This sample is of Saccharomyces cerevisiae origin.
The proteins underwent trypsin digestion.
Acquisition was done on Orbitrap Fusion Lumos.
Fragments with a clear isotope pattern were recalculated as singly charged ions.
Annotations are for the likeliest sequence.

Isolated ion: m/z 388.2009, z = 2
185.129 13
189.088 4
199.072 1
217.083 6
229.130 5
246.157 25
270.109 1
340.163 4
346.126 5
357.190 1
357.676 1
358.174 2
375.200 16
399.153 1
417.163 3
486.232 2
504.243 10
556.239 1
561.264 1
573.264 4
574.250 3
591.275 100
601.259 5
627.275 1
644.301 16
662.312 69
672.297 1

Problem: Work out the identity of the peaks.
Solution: {"246.157": "y2 +AR", "375.200": "y3 +E", "504.243": "y4 +E", "591.275": "y5 +S", "662.312": "y6 +A", "185.129": "b2 +LA", "229.130": "y2-NH3", "357.190": "y3-H2O", "358.174": "y3-NH3", "486.232": "y4-H2O", "573.264": "y5-H2O", "574.250": "y5-NH3", "644.301": "y6-H2O", "189.088": "internal SE-CO", "199.072": "internal SE-H2O", "217.083": "internal SE", "346.126": "internal SEE", "417.163": "internal ASEE"}

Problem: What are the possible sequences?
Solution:
1. LASEEAR: 99%

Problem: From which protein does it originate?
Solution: Acetyl-CoA carboxylase (ACC1, Q00955), residues 591 to 597.

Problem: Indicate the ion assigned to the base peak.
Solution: At m/z 591.275 the ion is y5, which denotes the last 5 residues (SEEAR), charge 1+.